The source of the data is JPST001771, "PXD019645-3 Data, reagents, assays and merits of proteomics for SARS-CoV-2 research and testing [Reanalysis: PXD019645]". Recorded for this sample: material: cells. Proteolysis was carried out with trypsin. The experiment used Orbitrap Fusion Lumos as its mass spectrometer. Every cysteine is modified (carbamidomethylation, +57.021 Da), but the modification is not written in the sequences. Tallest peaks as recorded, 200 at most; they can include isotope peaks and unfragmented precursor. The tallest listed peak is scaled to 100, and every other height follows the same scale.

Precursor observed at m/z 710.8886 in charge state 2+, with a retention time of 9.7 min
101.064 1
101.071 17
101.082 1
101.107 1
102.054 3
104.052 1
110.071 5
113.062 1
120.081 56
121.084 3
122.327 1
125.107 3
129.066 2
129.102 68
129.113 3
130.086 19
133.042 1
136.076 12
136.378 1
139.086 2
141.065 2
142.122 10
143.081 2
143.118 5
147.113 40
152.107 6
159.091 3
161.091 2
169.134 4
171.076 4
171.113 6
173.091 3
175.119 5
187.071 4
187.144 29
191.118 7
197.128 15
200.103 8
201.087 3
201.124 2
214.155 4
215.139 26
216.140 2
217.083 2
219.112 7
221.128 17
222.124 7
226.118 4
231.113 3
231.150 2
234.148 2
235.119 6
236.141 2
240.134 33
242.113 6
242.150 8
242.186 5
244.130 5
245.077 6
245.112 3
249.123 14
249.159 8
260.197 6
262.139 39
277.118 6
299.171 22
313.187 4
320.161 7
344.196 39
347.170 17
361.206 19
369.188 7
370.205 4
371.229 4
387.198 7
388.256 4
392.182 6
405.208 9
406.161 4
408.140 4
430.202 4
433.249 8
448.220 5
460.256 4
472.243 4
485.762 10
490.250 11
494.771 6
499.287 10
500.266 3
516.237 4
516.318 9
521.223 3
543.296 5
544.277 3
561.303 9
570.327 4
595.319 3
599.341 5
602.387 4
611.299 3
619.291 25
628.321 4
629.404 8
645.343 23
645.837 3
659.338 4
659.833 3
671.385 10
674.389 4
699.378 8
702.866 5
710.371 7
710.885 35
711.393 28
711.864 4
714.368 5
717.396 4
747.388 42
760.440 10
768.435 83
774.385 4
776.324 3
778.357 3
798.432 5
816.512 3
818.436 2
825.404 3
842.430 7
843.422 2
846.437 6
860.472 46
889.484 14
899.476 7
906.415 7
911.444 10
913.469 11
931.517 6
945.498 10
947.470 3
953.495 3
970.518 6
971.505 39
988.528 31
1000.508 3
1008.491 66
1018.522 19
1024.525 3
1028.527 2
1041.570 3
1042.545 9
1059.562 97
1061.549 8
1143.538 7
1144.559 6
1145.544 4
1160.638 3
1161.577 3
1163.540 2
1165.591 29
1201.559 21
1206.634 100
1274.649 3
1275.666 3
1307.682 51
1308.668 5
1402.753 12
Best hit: LTFAQLKEEVDK, probability 99%
Chemical formula: C64H105N15O21
Calculated mass: 1419.7609 Da
Cleavages seen: 11 of 11
Measured neutral mass: 1419.763 Da
Residues the ladder does not order: none
Fragment annotation: 1206.634 y10 | 1059.562 y9 | 129.102 y1-H2O | 120.081 immonium F | 1307.682 y11 | 860.472 y7 | 747.388 y6 | 147.113 y1 | 344.196 b3-H2O | 262.139 y2 | 971.505 y8-NH3 | 710.885 precursor(2+) | 988.528 y8 | 187.144 a2 | 215.139 b2 | 619.291 y5 | 645.343 y11-H2O(2+) | 130.086 y1-NH3 | 361.206 y3 | 101.071 immonium Q | 347.170 internal-FAQ | 221.128 internal-TF-CO | 197.128 b2-H2O | 249.123 internal-TF | 490.250 y4 | 485.762 y8-H2O(2+) | 499.287 internal-QLKE | 561.303 b5 | 242.150 internal-QL | 200.103 internal-AQ | 219.112 internal-FA | 320.161 internal-TFA | 191.118 internal-FA-CO | 970.518 y8-H2O | 494.771 y8(2+) | 931.517 b8 | 448.220 internal-TFAQ | 543.296 b5-H2O | 242.186 internal-LK | 244.130 y2-H2O | 313.187 internal-AQL | 472.243 y4-H2O | 371.229 internal-LKE | 460.256 internal-FAQL | 674.389 b6 | 214.155 internal-QL-CO | 645.837 y11-NH3(2+) | 245.112 y2-NH3 | 1274.649 b11 | 121.084 immonium F isotope | 544.277 b5-NH3 | 102.054 immonium E | 231.113 internal-TF-H2O | 216.140 b2 isotope | 101.107 immonium K